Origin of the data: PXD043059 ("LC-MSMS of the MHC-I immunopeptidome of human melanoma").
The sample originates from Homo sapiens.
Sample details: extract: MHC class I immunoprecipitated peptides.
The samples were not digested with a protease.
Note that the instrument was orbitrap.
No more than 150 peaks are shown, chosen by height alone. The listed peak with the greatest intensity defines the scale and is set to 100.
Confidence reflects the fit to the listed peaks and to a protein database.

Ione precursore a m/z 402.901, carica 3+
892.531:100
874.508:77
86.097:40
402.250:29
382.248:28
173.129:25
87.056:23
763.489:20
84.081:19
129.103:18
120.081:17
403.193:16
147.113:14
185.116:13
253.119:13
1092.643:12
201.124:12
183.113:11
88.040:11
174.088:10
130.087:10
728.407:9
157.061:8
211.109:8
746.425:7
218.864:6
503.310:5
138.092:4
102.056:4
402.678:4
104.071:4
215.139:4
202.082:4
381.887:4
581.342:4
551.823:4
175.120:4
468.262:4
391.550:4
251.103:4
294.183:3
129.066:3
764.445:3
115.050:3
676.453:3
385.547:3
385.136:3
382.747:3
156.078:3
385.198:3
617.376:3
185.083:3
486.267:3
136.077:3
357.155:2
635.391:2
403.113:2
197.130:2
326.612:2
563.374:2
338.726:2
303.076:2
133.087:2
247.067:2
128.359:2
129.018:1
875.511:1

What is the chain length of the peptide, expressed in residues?
10 residues.

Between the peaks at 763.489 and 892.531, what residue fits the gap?
The gap amounts to 129.042; the matching residue is glutamate (E) at residue mass 129.043.

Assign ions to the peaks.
[(84.081, "imm(K-NH3)"), (86.097, "imm(L/I)"), (87.056, "a1"), (102.056, "imm(E)"), (120.081, "imm(F)"), (129.103, "y1-H2O"), (130.087, "y1-NH3"), (147.113, "y1"), (173.129, "internal-SI-CO"), (174.088, "a2"), (183.113, "internal-SI-H2O"), (201.124, "internal-SI"), (202.082, "b2"), (294.183, "y2"), (338.726, "y5^2"), (382.248, "y6^2"), (382.747, "y6^2 isotope"), (486.267, "internal-ESLR"), (503.310, "y8^2"), (563.374, "y4"), (676.453, "y5"), (763.489, "y6"), (874.508, "y7-H2O"), (875.511, "y7-H2O isotope"), (892.531, "y7"), (1092.643, "y9")]

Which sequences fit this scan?
1) NSIESLRLFK, probability 0.99

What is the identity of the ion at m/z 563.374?
m/z 563.374: y4, the last 4 residues (RLFK), charge 1+.

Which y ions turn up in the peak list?
y1, y2, y4, y5, y6, y7, y8 and y9.